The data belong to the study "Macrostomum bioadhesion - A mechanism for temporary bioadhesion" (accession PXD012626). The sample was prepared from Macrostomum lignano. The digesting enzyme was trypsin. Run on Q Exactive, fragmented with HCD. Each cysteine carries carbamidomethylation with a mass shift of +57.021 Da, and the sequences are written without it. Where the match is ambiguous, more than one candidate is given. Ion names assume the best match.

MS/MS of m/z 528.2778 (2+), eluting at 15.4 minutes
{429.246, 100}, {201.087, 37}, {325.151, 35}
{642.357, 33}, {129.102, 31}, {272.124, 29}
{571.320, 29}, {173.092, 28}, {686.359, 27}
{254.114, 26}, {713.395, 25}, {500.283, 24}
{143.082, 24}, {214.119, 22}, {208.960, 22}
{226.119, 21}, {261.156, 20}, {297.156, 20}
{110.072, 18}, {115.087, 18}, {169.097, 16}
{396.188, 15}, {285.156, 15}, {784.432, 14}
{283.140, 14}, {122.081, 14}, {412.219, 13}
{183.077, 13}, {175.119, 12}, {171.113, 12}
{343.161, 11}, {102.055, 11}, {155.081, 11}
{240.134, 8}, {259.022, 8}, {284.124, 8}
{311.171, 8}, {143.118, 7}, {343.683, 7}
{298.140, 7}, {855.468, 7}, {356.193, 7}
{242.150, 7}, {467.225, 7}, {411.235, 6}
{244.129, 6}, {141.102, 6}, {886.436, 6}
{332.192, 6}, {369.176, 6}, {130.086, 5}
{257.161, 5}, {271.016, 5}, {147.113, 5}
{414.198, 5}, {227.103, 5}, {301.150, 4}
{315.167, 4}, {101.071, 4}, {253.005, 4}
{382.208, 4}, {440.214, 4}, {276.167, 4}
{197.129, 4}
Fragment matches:
147.113,y1 +K
261.156,y2 +N
332.192,y3 +A
429.246,y4 +P
500.283,y5 +A
571.320,y6 +A
642.357,y7 +A
713.395,y8 +A
784.432,y9 +A
855.468,y10 +A
201.087,b2 +EA
272.124,b3 +A
343.161,b4 +A
414.198,b5 +A
129.102,y1-H2O
130.086,y1-NH3
315.167,y3-NH3
411.235,y4-H2O
412.219,y4-NH3
183.077,b2-H2O
254.114,b3-H2O
325.151,b4-H2O
396.188,b5-H2O
467.225,b6-H2O
102.055,a1
173.092,a2
244.129,a3
115.087,int AA-CO
141.102,int AP-CO
143.082,int AA
169.097,int AP
214.119,int AAA
240.134,int AAP
283.140,int PAN
285.156,int AAAA
311.171,int AAAP
Candidate: EAAAAAAAPANK (99%)
Chemical formula: C44H74N14O16; Intensity explained: 72%; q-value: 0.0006; Measured neutral mass: 1054.541 Da